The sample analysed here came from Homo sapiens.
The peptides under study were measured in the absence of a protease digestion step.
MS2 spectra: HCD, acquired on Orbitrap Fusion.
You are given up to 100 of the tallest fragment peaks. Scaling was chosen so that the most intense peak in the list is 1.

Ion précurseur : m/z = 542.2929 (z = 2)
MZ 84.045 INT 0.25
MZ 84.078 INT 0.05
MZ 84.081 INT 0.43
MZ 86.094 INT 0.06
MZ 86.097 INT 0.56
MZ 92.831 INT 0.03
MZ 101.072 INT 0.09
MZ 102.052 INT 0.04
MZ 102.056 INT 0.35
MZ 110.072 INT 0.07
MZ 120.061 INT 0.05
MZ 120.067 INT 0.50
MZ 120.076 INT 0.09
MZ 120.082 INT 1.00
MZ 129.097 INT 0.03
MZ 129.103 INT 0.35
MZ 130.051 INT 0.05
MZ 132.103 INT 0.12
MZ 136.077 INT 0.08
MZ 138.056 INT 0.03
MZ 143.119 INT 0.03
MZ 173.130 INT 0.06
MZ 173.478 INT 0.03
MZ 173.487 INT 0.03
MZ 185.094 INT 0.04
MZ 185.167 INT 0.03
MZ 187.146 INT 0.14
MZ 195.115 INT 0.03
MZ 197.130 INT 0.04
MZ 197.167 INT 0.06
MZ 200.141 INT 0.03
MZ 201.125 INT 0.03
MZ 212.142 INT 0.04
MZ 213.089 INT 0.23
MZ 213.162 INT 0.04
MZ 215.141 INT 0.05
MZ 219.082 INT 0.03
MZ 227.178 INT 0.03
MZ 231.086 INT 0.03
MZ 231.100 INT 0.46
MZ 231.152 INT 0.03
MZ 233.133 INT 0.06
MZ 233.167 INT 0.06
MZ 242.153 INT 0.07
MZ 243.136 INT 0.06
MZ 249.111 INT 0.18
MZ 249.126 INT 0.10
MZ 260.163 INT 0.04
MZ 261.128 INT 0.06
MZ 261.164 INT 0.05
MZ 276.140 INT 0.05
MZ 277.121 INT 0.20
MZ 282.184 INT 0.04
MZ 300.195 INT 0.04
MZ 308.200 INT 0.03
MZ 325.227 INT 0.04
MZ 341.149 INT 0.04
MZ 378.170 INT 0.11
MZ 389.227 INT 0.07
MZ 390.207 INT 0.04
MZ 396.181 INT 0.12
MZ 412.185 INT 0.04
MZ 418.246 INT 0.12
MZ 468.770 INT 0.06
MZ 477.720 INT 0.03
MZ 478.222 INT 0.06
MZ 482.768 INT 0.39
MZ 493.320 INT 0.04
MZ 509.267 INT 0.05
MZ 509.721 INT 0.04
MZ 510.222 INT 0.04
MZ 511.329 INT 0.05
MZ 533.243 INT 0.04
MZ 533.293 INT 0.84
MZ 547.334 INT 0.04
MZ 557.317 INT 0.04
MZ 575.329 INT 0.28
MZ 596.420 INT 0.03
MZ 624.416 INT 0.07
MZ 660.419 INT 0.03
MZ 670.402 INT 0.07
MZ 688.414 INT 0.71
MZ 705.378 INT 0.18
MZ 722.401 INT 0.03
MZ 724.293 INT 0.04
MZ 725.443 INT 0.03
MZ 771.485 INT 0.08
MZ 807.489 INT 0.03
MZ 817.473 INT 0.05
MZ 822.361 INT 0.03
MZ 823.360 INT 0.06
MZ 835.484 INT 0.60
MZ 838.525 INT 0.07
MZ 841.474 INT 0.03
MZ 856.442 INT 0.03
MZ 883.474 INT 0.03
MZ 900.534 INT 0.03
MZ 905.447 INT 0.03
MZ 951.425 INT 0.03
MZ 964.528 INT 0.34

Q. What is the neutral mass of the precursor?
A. Mass (neutral) 1082.571 Da, computed as (m/z − 1.00728) × 2.

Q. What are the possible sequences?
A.
- KM(ox)ISVLFET, probability 99%

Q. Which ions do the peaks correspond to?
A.
m/z 84.045: immonium E-H2O
m/z 84.081: immonium K-NH3
m/z 86.097: immonium L/I
m/z 102.056: y(1)-H2O+
m/z 120.067: y(1)+
m/z 120.082: immonium F
m/z 173.130: internal IS-CO
m/z 185.167: internal VL-CO
m/z 201.125: internal IS
m/z 212.142: b(2)-CH4SO+
m/z 213.162: internal VL
m/z 231.100: y(2)-H2O+
m/z 233.133: internal M(ox)I-CO
m/z 233.167: internal LF-CO
m/z 249.111: y(2)+
m/z 249.126: internal FE-CO
m/z 261.128: internal M(ox)I
m/z 261.164: internal LF
m/z 276.140: b(2)+
m/z 277.121: internal FE
m/z 282.184: internal ISV-H2O
m/z 300.195: internal ISV
m/z 325.227: b(3)-CH4SO+
m/z 378.170: y(3)-H2O+
m/z 389.227: b(3)+
m/z 390.207: internal LFE
m/z 396.181: y(3)+
m/z 418.246: b(7)++
m/z 482.768: b(8)++
m/z 509.267: y(4)+
m/z 511.329: b(5)-CH4SO+
m/z 533.293: precursor-H2O++
m/z 547.334: a(5)+
m/z 557.317: b(5)-H2O+
m/z 575.329: b(5)+
m/z 624.416: b(6)-CH4SO+
m/z 660.419: a(6)+
m/z 670.402: b(6)-H2O+
m/z 688.414: b(6)+
m/z 771.485: b(7)-CH4SO+
m/z 807.489: a(7)+
m/z 817.473: b(7)-H2O+
m/z 835.484: b(7)+
m/z 900.534: b(8)-CH4SO+
m/z 964.528: b(8)+

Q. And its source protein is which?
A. RWD domain-containing protein 3 (RWDD3, Q9Y3V2), residues 214 to 222.

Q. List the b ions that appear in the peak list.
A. b2, b3, b5, b6, b7 and b8.

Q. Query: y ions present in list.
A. y1, y2, y3 and y4.